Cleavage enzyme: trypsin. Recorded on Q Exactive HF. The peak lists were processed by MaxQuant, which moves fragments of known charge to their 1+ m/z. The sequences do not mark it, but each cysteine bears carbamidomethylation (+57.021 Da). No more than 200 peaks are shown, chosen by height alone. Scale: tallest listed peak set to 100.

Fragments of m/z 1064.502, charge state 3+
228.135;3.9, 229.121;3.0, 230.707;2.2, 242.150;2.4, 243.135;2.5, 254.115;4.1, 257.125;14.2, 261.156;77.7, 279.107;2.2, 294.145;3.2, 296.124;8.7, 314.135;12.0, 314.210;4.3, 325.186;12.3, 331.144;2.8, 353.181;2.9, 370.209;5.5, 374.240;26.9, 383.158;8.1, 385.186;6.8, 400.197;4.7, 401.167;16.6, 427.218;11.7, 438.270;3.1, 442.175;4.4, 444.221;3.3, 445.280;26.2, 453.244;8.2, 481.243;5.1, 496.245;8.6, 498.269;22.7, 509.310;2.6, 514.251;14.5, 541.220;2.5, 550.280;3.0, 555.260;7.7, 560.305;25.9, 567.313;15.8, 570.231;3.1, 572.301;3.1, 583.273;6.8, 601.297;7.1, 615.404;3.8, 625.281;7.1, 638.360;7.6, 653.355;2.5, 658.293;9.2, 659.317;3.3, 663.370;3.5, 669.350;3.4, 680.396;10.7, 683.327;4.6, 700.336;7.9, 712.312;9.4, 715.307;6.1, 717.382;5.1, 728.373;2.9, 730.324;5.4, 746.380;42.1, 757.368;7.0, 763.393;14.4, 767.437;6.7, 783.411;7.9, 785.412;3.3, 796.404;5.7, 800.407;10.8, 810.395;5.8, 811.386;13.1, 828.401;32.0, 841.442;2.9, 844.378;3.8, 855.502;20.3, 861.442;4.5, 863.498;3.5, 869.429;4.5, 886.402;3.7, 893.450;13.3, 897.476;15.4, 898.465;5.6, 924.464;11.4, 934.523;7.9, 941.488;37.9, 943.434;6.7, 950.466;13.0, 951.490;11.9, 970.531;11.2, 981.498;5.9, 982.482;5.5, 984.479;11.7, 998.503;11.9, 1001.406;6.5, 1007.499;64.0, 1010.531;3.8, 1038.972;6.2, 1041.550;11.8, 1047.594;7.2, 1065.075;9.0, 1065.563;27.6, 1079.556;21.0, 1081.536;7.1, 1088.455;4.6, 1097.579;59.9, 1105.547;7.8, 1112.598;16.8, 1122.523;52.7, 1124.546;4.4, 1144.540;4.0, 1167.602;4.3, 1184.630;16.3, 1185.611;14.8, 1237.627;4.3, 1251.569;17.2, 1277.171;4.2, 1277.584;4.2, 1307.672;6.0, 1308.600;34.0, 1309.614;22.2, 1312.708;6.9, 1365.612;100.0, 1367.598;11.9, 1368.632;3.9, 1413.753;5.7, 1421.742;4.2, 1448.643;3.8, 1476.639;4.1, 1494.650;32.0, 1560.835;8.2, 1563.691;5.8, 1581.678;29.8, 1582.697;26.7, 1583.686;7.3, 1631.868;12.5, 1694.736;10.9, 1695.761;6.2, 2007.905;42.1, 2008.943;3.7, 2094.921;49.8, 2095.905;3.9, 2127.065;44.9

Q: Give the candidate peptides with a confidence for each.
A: GAQQLCGILGVSPSELSEGGEDGGFWDALGGK (99%)

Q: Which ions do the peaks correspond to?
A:
* 261.156 = y3
* 374.240 = y4
* 445.280 = y5
* 560.305 = y6
* 746.380 = y7
* 893.450 = y8
* 950.466 = y9
* 1007.499 = y10
* 1122.523 = y11
* 1251.569 = y12
* 1308.600 = y13
* 1365.612 = y14
* 1494.650 = y15
* 1581.678 = y16
* 1694.736 = y17
* 2007.905 = y20
* 2094.921 = y21
* 257.125 = b3
* 385.186 = b4
* 498.269 = b5
* 658.293 = b6
* 715.307 = b7
* 828.401 = b8
* 941.488 = b9
* 998.503 = b10
* 1097.579 = b11
* 1184.630 = b12
* 728.373 = y7-H2O
* 1476.639 = y15-H2O
* 1563.691 = y16-H2O
* 1038.972 = y21-H2O 2+
* 481.243 = b5-NH3
* 810.395 = b8-H2O
* 811.386 = b8-NH3
* 924.464 = b9-NH3
* 981.498 = b10-NH3
* 1079.556 = b11-H2O
* 1167.602 = b12-NH3
* 800.407 = a8
* 228.135 = internal LGG
* 242.150 = internal QL
* 243.135 = internal EL
* 296.124 = internal PSE-H2O
* 314.135 = internal PSE
* 331.144 = internal LCG
* 370.209 = internal QQL
* 401.167 = internal SPSE
* 427.218 = internal PSEL
* 514.251 = internal PSELS
* 1309.614 = y13 iso1

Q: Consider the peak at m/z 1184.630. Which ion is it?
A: m/z 1184.630 is due to b12, that is, the first 12 residues (GAQQLCGILGVS), charge 1+.

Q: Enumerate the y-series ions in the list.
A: y3, y4, y5, y6, y7, y8, y9, y10, y11, y12, y13, y14, y15, y16, y17, y20 and y21.

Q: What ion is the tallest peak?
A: m/z 1365.612 is assigned as y14, that is, the last 14 residues (GGEDGGFWDALGGK), charge 1+.

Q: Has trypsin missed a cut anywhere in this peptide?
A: There are none.